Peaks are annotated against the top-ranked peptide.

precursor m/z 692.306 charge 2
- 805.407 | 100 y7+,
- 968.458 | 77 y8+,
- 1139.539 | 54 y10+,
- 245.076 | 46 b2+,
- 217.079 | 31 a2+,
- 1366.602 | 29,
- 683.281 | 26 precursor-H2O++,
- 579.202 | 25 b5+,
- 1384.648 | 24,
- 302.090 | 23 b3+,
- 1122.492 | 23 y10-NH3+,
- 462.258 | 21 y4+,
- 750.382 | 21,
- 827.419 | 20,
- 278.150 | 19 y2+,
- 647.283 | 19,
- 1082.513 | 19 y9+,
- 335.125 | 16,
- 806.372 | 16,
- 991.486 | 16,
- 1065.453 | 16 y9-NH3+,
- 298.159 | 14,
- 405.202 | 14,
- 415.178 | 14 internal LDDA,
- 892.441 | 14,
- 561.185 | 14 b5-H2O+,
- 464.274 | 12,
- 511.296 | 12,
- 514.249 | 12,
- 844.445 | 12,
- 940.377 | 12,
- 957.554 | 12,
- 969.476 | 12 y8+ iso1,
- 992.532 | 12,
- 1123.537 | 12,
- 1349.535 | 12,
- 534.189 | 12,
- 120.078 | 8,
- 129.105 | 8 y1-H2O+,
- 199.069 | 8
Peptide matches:
#1 DEGNYLDDALMK | 0.99
Modified residues: none; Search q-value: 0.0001; Observed mass: 1382.597 Da; Order not fixed by the main ion series: D1-E2, L6-D8, A9-L10, M11-K12

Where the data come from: Enzyme: trypsin.